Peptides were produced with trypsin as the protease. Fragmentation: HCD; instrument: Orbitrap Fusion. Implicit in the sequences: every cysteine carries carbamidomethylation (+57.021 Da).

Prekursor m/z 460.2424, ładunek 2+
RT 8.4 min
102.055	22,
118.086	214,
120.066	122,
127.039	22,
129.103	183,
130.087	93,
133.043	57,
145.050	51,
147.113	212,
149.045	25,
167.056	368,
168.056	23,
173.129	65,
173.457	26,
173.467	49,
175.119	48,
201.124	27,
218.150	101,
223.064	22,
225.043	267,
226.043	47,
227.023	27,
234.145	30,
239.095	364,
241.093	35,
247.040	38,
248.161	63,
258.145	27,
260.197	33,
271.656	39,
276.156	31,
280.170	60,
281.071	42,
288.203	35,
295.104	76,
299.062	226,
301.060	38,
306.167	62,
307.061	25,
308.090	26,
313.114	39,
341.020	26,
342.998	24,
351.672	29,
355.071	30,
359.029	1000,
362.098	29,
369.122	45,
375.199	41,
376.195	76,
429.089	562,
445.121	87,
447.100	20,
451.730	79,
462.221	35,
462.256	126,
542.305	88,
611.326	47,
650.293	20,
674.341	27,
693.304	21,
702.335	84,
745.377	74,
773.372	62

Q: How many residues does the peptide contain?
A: 8 amino acid residues.

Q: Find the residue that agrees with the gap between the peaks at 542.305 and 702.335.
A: The distance between the peaks is 160.030, which fits the residue mass of cysteine (C) with carbamidomethylation, 160.031.

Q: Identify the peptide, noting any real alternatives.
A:
  RITGNCAK (confidence 90%)

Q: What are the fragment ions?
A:
129.103,y1-H2O
130.087,y1-NH3
133.043,Imm-C(cam)
147.113,y1
201.124,y2-NH3
218.150,y2
271.656,b5 2+
351.672,b6 2+
451.730,parent-NH3 2+
542.305,b5
650.293,y6
674.341,a6
702.335,b6
745.377,a7
773.372,b7

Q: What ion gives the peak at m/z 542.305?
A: The ion b5 gives the peak at m/z 542.305; it corresponds to the first 5 residues (RITGN), charge 1+.

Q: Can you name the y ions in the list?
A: y1, y2 and y6.

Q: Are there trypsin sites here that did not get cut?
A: The number of missed sites is 1: after R1.